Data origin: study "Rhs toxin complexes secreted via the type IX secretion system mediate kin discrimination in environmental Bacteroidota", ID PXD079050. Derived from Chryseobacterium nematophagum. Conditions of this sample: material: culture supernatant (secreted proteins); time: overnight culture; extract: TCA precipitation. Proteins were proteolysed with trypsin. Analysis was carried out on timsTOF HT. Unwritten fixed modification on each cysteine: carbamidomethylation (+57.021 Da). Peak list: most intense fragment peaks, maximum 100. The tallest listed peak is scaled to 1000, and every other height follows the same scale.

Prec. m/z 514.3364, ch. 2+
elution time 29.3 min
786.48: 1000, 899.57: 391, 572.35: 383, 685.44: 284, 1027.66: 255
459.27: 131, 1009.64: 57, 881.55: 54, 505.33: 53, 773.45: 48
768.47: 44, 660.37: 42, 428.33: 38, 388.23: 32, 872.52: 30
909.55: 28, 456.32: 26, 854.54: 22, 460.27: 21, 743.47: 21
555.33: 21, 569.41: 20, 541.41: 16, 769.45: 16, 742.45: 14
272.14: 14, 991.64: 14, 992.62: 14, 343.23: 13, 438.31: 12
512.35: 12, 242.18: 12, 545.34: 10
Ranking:
#1 KLTIIAVNR | 99%
PTMs: none
Elemental formula: C46H86N14O12
Calculated mass: 1026.6550 Da
Error: +3.2 ppm
Backbone bonds with an ion: 5 of 8
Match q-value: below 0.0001
Stretches of unproven order: A6-R9
Interpreted peaks:
459.27	y4
572.35	y5
685.44	y6
786.48	y7
899.57	y8
242.18	b2
343.23	b3
456.32	b4
569.41	b5
272.14	y2-NH3
555.33	y5-NH3
768.47	y7-H2O
769.45	y7-NH3
881.55	y8-H2O
438.31	b4-H2O
428.33	a4
505.33	precursor-H2O²⁺
1027.66	precursor